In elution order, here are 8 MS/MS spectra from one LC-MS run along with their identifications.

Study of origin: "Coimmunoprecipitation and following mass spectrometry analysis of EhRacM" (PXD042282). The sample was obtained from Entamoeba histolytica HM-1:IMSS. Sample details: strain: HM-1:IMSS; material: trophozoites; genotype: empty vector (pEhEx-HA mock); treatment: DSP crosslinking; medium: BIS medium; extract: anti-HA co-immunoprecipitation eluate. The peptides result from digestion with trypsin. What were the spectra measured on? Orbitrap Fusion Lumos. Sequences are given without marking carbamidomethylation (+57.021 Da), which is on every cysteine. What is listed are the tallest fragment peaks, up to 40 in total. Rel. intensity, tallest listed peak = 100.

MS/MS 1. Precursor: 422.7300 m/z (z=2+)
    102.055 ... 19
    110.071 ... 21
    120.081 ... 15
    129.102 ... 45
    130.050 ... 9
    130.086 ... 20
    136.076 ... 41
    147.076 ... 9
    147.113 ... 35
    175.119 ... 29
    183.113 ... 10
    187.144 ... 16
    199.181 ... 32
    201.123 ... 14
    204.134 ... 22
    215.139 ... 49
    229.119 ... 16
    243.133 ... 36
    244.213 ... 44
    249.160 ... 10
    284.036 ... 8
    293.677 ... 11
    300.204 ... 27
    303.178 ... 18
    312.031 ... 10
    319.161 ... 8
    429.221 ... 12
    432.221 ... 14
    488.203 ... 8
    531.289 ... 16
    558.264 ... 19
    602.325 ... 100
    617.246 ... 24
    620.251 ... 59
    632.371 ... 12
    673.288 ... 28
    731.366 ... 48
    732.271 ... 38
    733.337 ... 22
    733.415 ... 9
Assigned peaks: imm E 102.06; y1 175.12; a2 215.14; b2 243.13; y2 303.18; y3 432.22; y4 531.29; y5 602.33; y6 731.37
Assignment: IEAVEQR
Conf.: 0.99
Lower-ranked matches: none found
From protein: rRNA processing protein, putative (EHI_055830, B1N2M7) | Species: Entamoeba histolytica

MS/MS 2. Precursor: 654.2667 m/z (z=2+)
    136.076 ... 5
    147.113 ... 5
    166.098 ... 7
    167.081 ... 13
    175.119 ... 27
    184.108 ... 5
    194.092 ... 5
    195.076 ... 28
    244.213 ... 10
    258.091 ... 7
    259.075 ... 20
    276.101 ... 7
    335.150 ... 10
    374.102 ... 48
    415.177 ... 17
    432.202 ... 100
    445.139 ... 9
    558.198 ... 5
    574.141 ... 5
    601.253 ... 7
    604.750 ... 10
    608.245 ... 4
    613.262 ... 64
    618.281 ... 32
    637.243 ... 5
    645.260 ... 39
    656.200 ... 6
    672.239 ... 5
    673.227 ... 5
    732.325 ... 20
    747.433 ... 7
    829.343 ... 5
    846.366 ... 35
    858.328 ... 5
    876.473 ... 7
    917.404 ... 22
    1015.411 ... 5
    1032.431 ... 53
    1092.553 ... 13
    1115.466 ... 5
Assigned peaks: y1 175.12; b2-H2O 258.09; b2-NH3 259.08; b2 276.10; y2 335.15; b3-NH3 374.10; y3-NH3 415.18; y3 432.20; b4-NH3 445.14; b5-H2O 558.20; y4-NH3 601.25; y4 618.28; prec-H2O 2+ 645.26; b6-H2O 672.24; b6-NH3 673.23; y5 732.33; y6-NH3 829.34; y6 846.37; b7-H2O 858.33; y7 917.40; y8-NH3 1015.41; y8 1032.43; y9-CH4SO 1115.47
Assignment: QM[Oxidation]DANNWPCR
Conf.: 0.99
Lower-ranked matches: none found
From protein: Elongator complex protein 3 (EHI_152010, C4LSP0) | Species: Entamoeba histolytica

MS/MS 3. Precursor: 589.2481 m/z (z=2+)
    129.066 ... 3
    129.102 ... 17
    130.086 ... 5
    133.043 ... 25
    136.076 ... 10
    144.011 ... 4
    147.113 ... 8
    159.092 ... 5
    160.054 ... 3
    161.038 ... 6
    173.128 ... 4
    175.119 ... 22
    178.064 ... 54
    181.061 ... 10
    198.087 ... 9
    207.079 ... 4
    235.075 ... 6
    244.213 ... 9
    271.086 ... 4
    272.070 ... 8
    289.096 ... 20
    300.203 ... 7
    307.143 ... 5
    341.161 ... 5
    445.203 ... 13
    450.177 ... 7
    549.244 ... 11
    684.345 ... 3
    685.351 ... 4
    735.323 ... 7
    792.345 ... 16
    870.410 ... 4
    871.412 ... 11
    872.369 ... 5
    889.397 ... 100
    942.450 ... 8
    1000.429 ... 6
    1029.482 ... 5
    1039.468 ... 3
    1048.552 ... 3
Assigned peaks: a1 133.04; imm W 159.09; y1 175.12; b2-H2O 271.09; b2-NH3 272.07; b2 289.10; int PGW 341.16; y7 2+ 445.20; y3 450.18; y4 549.24; y5 735.32; y6 792.35; y7-NH3 872.37; y7 889.40; y8-NH3 1000.43
Assignment: CQPGWVCDR
Conf.: 0.99
Lower-ranked matches: none found
From protein: Malate dehydrogenase, putative (EHI_092450, C4LV07) | Species: Entamoeba histolytica

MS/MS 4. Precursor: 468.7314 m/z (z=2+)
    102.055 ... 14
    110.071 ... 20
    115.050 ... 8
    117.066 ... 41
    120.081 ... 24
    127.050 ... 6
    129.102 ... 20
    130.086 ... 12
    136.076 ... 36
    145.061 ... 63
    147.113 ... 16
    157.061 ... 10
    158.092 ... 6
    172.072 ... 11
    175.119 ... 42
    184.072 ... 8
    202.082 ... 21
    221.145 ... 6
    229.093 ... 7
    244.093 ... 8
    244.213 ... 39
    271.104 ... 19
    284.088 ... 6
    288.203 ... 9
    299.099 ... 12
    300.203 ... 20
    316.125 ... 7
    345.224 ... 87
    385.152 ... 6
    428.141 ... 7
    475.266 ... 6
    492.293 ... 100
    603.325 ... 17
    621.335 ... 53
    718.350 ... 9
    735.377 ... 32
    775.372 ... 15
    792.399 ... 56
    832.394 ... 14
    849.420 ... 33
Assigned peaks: imm E 102.06; int GG 115.05; a2 117.07; imm F 120.08; b2-H2O 127.05; b2 145.06; y1-NH3 158.09; int GN 172.07; y1 175.12; b3-H2O 184.07; b3 202.08; int GGN 229.09; int NE 244.09; y2 288.20; b4-NH3 299.10; b4 316.13; y3 345.22; b5-NH3 428.14; y4-NH3 475.27; y4 492.29; y5-H2O 603.33; y5 621.34; y6-NH3 718.35; y6 735.38; y7-NH3 775.37; y7 792.40; y8-NH3 832.39; y8 849.42
Assignment: SGGNEFGLR
Conf.: 0.99
Lower-ranked matches: none found
From protein: Nucleoporin (EHI_098830, C4M876) | Species: Entamoeba histolytica

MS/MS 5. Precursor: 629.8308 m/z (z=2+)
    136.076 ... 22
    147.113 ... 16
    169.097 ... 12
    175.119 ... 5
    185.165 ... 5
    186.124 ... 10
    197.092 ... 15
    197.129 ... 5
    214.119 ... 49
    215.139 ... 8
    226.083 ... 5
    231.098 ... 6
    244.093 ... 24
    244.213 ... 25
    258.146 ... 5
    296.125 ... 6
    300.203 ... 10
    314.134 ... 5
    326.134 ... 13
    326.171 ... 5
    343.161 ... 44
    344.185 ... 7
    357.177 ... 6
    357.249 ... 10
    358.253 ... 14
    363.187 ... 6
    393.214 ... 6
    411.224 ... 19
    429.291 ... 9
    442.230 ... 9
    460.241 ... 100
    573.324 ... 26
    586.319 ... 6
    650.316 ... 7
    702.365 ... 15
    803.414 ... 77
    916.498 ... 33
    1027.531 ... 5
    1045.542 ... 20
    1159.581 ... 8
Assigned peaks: y1 147.11; a2 186.12; b2-NH3 197.09; int IT-H2O 197.13; b2 214.12; int IT 215.14; int NE-H2O 226.08; int TE 231.10; int NE 244.09; y2-H2O 258.15; int PSE-H2O 296.13; int PSE 314.13; b3-NH3 326.13; b3 343.16; int NEI 357.18; y3 363.19; y4-H2O 442.23; y4 460.24; y5 573.32; y6 702.37; y7 803.41; y8 916.50; y9-H2O 1027.53; y9 1045.54; y10 1159.58
Assignment: VNEITELPSEK
Conf.: 0.99
Lower-ranked matches: none found
From protein: Ccaat-box-binding transcription factor, putative (EHI_132370, C4M8Q0) | Species: Entamoeba histolytica

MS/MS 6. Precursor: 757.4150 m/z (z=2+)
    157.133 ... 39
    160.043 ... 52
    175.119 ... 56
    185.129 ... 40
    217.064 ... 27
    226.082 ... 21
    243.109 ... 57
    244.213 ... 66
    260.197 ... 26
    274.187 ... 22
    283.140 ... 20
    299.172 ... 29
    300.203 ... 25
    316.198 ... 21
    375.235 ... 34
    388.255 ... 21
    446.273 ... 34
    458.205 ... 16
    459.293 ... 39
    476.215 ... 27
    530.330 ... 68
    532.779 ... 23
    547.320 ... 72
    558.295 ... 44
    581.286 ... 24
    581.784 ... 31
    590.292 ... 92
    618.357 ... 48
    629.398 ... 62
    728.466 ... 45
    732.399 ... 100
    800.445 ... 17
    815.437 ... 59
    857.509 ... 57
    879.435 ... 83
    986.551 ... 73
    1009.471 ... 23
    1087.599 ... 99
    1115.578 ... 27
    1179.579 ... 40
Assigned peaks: a2 157.13; b2 185.13; y2 260.20; b3 299.17; y3 388.26; y4 459.29; y5 530.33; y6 629.40; y7 728.47; y8 857.51; y9 986.55; y10 1087.60
Assignment: IANQTEEVVAAQLK
Conf.: 0.99
Lower-ranked matches: none found
From protein: Triosephosphate isomerase (TPI, O02611) | Species: Entamoeba histolytica

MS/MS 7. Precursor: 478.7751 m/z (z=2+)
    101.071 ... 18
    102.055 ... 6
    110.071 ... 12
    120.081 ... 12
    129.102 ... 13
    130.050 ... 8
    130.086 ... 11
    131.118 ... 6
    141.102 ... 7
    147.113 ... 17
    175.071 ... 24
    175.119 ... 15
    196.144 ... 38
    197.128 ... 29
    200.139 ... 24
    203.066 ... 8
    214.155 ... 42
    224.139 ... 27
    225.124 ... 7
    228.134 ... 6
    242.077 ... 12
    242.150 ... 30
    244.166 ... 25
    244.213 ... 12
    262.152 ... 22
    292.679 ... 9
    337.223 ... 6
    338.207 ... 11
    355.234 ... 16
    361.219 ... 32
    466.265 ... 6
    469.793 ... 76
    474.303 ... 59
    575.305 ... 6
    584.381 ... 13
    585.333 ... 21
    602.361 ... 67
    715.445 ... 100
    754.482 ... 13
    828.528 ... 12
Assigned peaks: y1-H2O 129.10; y1-NH3 130.09; y1 147.11; a2 175.07; b2 203.07; b3-H2O 242.08; y2 244.17; y5 584.38; y7 754.48
Assignment: DSGLINLPK
Conf.: 0.90
Lower-ranked matches: none found
From protein: Coatomer alpha subunit, putative (EHI_088090, A0A8U0WPY0) | Species: Entamoeba histolytica
Likely also present: QLLQLVSR (2+), giving y1 175.12; b2 242.15; y2 262.15; b3 355.23; y3 361.22; y4 474.30; y5 602.36; y6 715.45; y7 828.53

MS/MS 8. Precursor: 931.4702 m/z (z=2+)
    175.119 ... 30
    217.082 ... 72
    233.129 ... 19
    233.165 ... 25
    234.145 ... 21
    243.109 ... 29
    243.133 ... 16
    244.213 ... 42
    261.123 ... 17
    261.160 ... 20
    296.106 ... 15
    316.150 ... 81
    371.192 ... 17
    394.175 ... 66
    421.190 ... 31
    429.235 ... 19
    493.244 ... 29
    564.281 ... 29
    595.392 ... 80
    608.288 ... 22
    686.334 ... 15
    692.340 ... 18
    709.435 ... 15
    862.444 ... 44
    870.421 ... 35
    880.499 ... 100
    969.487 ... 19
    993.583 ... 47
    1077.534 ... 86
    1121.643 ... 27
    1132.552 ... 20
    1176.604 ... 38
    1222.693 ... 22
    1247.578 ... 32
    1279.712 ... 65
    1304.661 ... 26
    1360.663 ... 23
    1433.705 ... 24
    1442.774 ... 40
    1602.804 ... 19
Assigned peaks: b2 217.08; y2 234.15; int LE 243.13; b3 316.15; int LEQ 371.19; y3 394.18; b4 429.24; y4 493.24; y5 564.28; b6 686.33; y6 692.34; y8 862.44; y10 1077.53; y11 1176.60; y12 1304.66; y13 1433.71
Assignment: SEVLEQVSQGLQAVCSK
Conf.: 0.99
Lower-ranked matches: none found
From protein: Memo family protein (EHI_024510, C4M0J3) | Species: Entamoeba histolytica